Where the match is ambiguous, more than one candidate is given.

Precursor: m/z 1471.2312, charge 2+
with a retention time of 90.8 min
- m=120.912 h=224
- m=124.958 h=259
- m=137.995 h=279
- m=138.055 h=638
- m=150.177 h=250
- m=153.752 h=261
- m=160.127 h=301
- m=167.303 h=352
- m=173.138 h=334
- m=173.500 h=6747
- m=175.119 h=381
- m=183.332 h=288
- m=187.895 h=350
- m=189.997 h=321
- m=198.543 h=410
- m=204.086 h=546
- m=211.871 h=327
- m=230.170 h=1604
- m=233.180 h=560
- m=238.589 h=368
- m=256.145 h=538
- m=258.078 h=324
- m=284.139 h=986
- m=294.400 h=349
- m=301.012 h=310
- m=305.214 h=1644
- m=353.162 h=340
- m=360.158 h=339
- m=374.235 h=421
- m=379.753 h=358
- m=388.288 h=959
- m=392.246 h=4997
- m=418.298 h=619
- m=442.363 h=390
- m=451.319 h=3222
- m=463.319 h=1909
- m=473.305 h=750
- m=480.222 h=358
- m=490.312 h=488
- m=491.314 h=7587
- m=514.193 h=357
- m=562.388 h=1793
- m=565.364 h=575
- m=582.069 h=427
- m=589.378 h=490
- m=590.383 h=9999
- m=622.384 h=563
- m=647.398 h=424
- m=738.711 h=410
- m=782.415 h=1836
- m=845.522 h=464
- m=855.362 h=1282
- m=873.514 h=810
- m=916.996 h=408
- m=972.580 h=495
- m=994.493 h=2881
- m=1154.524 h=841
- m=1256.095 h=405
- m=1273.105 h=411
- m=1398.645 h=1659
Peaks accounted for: {"451.319": "y(1) +K[TMTpro]", "565.364": "y(2) +N", "622.384": "y(3) +G", "782.415": "y(4) +C[Carbamidomethyl]", "994.493": "y(6) +PD", "1154.524": "y(7) +C[Carbamidomethyl]", "1398.645": "y(9) +PF", "392.246": "b(1) +[TMTpro]-S", "491.314": "b(2) +V", "590.383": "b(3) +V", "873.514": "b(5) +PW", "972.580": "b(6) +V", "473.305": "b(2)-H2O", "463.319": "a(2)", "562.388": "a(3)", "845.522": "a(5)", "256.145": "internal PW-CO", "284.139": "internal PW", "305.214": "tag ion"}
Candidate: [TMTpro]-SVVPWVNDQDVPFC[Carbamidomethyl]PDC[Carbamidomethyl]GNK[TMTpro] (high, 99%)
Mods: a TMTpro tag on the N-terminus, carbamidomethylation on C14, carbamidomethylation on C17 and a TMTpro tag on K20 | Elemental formula: C117[13C]14H199N29[15N]4O39S2 | Theoretical neutral mass: 2940.4395 Da | Error: +2.8 ppm | Backbone bonds with an ion: 12 of 19 | Protein match: Rabenosyn, RAB effector (Rbsn, D3ZL11) | Observed mass: 2940.448 Da | Order not fixed by the main ion series: P4-W5, N7-V11, P12-F13, P15-D16

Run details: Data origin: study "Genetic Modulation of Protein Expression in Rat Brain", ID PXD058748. The sample was prepared from Rattus norvegicus. Experimental condition: material: whole brain. Cleaved with trypsin. Recorded with HCD fragmentation (instrument: Orbitrap Fusion).